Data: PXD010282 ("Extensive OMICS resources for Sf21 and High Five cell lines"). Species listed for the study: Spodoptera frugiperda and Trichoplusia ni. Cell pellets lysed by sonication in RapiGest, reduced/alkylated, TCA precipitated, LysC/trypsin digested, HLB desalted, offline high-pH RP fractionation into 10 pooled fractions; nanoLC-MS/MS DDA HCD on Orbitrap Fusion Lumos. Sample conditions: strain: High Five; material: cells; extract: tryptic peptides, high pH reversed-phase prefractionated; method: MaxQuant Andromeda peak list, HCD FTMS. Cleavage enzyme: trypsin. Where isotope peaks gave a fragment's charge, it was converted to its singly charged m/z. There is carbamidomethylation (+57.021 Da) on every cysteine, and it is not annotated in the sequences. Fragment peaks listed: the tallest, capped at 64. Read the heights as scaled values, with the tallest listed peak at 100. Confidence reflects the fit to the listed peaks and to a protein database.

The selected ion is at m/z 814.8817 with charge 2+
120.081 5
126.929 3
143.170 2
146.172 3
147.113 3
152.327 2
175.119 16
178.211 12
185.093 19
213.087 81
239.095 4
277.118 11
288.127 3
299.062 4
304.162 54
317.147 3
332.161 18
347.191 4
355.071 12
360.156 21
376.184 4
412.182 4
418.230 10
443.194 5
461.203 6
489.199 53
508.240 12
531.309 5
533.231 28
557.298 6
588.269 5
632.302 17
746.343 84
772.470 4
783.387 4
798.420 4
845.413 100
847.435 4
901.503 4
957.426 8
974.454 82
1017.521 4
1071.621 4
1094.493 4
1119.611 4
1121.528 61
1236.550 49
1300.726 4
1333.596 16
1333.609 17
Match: [-17.0265]-QALPDFEVNVNDER [0.99]
PTMs: cyclisation to pyroglutamate on the N-terminus
Chemical formula: C70H105N19O26
Calculated monoisotopic mass: 1627.7478 Da
Precursor error: +0.6 ppm
Explained intensity: 81%
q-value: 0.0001
Measured neutral mass: 1627.749 Da
Residues whose order the peaks leave open: Q1-L3, N11-D12
Explained peaks: immonium F 120.081, y1 175.119, int PD-CO 185.093, int PD 213.087, int FE 277.118, y2 304.162, int PDF 360.156, b4-NH3 376.184, int PDFE 489.199, b5 508.240, y4 533.231, int PDFEV 588.269, y5 632.302, y6 746.343, y7 845.413, y8-NH3 957.426, y8 974.454, y9 1121.528, y10 1236.550, y11 1333.596